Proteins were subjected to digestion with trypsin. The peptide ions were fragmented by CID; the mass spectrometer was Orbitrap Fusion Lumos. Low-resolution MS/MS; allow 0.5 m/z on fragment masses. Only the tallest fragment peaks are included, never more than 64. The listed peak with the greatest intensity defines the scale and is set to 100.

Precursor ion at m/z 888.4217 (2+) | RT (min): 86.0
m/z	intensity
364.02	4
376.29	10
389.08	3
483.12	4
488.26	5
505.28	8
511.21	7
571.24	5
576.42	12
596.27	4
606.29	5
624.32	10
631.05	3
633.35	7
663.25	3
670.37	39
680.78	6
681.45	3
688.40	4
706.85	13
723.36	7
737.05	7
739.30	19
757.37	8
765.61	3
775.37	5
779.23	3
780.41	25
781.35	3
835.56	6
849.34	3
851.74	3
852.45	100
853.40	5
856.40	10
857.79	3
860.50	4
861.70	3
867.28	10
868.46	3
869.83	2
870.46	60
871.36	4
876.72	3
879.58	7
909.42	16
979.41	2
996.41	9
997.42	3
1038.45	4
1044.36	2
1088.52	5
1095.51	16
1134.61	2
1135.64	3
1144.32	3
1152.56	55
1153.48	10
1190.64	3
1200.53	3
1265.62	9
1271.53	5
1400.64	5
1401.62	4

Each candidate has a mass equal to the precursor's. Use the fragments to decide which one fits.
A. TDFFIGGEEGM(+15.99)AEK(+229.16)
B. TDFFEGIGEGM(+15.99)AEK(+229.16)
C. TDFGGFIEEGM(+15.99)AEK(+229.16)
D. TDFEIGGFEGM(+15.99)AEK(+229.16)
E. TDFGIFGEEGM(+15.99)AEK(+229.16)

Candidate A.

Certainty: confident, 99%
Peak labels: b3 (364.02) | y1 (376.29) | y2-NH3 (488.26) | y2 (505.28) | b4 (511.21) | y3 (576.42) | a5 (596.27) | b5-H2O (606.29) | b5 (624.32) | y10(2+) (633.35) | b6-H2O (663.25) | b6 (681.45) | y11(2+) (706.85) | y4 (723.36) | y5 (780.41) | y5 13C (781.35) | b8-H2O (849.34) | b8 (867.28) | b8 13C (868.46) | prec-H2O(2+) (879.58) | y6 (909.42) | b9 (996.41) | b9 13C (997.42) | y7 (1038.45) | y8 (1095.51) | y9-H2O (1134.61) | y9 (1152.56) | y9 13C (1153.48) | b11 (1200.53) | y10 (1265.62) | b12 (1271.53) | b13 (1400.64) | b13 13C (1401.62)